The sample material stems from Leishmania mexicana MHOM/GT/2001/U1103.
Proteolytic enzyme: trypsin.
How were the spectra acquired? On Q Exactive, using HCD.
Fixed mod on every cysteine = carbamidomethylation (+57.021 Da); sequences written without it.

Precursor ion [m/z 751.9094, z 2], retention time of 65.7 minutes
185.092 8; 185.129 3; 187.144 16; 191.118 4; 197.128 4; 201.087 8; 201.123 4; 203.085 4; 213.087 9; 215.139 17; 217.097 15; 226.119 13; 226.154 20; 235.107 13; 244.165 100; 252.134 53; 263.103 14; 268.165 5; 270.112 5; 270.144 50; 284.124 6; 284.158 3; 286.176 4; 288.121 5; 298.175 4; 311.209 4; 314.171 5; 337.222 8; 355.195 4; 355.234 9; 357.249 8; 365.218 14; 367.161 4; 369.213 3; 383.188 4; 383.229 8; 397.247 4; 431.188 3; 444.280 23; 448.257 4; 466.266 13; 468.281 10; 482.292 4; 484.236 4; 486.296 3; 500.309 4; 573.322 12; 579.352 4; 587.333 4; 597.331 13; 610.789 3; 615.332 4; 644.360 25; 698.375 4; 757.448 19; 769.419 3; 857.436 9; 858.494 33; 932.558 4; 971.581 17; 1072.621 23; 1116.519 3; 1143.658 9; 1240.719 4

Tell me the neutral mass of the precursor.
Applying (m/z − 1.00728) × 2 yields 1501.804 Da.

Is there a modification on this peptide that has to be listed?
No, none to report.

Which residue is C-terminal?
K = lysine.

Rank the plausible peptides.
FDPATLTLAESLPK
Confidence in the match: near certain

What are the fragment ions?
y2 244.17; y3 357.25; y4 444.28; y5 573.32; y6 644.36; y7 757.45; y8 858.49; y9 971.58; y9^2 486.30; y10 1072.62; y11 1143.66; y12 1240.72; b2 263.10; b4 431.19; y2-H2O 226.15; a2 235.11; DP-CO internal 185.09; LA internal 185.13; TL-CO internal 187.14; TL-H2O internal 197.13; AE internal 201.09; SL internal 201.12; DP internal 213.09; TL internal 215.14; PAT-H2O internal 252.13; ATL-H2O internal 268.17; PAT internal 270.14; DPA internal 284.12; ATL internal 286.18; AES internal 288.12; SLP internal 298.18; LAE internal 314.17; PATL internal 383.23